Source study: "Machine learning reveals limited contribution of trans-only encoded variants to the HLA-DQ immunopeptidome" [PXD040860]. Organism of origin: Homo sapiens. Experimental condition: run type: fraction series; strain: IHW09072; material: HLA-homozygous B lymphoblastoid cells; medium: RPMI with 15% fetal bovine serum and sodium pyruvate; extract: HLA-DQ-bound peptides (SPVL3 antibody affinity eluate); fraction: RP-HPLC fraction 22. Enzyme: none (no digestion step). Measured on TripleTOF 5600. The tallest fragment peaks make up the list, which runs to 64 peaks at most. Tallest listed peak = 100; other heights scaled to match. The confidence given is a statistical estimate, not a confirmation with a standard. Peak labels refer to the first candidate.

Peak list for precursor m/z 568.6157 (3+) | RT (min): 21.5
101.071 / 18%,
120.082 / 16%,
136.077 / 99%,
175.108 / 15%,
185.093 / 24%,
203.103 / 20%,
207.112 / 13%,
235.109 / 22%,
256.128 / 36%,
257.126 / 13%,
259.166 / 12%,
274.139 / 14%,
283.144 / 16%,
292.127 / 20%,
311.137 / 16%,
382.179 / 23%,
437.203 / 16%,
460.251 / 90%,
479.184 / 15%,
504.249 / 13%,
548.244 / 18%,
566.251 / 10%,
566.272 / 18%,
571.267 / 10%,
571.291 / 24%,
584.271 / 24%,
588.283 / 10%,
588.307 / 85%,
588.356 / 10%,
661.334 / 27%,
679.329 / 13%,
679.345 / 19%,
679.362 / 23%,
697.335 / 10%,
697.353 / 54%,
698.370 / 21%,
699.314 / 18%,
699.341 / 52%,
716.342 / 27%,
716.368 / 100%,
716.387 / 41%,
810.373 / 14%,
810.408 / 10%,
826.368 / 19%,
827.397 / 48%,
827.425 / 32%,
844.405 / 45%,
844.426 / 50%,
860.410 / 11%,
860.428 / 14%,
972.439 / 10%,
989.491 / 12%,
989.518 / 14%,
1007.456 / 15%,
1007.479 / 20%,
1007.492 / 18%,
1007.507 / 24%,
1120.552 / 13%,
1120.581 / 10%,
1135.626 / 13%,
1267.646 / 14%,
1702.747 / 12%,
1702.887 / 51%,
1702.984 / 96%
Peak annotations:
| m/z | ion |
|---|---|
| 460.251 | y4 |
| 588.307 | y5 |
| 716.368 | y6 |
| 844.426 | y7 |
| 1007.492 | y8 |
| 504.249 | y8(2+) |
| 1120.581 | y9 |
| 1267.646 | y10 |
| 203.103 | b2 |
| 274.139 | b3 |
| 437.203 | b4 |
| 584.271 | b5 |
| 697.353 | b6 |
| 860.410 | b7 |
| 571.291 | y5-NH3 |
| 699.341 | y6-NH3 |
| 827.397 | y7-NH3 |
| 989.491 | y8-H2O |
| 185.093 | b2-H2O |
| 256.128 | b3-H2O |
| 679.345 | b6-H2O |
| 175.108 | a2 |
| 207.112 | int AY-CO |
| 235.109 | int AY |
| 257.126 | int QQ |
| 283.144 | int YF-CO |
| 292.127 | int YQ |
| 311.137 | int YF |
| 382.179 | int AYF |
| 548.244 | int YQQQ |
| 101.071 | imm Q |
| 120.082 | imm F |
| 136.077 | imm Y |
Hits:
1. TTAYFLYQQQGRLD - 99%
Modified residues: none; Theoretical neutral mass: 1702.8315 Da; Precursor error: -3.6 ppm; Matched intensity: 61%; Backbone bonds with an ion: 9 of 13; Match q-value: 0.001; From protein: HLA class II histocompatibility antigen gamma chain (CD74, P04233); Protein positions: 66-79; Neutral mass: 1702.825 Da